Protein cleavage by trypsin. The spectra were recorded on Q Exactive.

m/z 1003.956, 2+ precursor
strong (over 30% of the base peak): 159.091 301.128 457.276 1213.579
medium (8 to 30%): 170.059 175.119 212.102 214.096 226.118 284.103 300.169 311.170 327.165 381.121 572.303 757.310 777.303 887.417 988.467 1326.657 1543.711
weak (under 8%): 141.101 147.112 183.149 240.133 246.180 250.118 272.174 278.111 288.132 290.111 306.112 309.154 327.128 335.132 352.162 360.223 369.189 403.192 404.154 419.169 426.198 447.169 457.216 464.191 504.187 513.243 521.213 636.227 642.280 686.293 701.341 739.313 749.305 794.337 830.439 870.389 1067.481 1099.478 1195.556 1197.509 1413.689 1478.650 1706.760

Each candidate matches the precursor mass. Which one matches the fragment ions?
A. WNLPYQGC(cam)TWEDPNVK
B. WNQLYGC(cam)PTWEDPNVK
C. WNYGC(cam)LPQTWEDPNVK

The answer is C. How many b and y ions match? 10 for A, 10 for B and 16 for C.

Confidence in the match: confident, 99%
Interpreted peaks:
ion	m/z
y1	147.11
imm. W	159.09
internal PN	212.10
internal PQ	226.12
y2	246.18
internal NY-CO	250.12
internal NY	278.11
b2-NH3	284.10
internal TW	288.13
b2	301.13
internal PQT-H2O	309.15
internal PNV	311.17
internal DPN	327.13
internal PQT	327.17
internal NYG	335.13
y3	360.22
internal YGC(cam)	381.12
internal DPNV	426.20
b3-NH3	447.17
y4	457.28
b3	464.19
b4-NH3	504.19
internal PQTW	513.24
b4	521.21
y5	572.30
y6	701.34
internal PQTWED	757.31
b6-NH3	777.30
b6	794.34
y7-NH3	870.39
y7	887.42
y8	988.47
y10-H2O	1195.56
y10	1213.58
y11	1326.66
y13	1543.71
y14	1706.76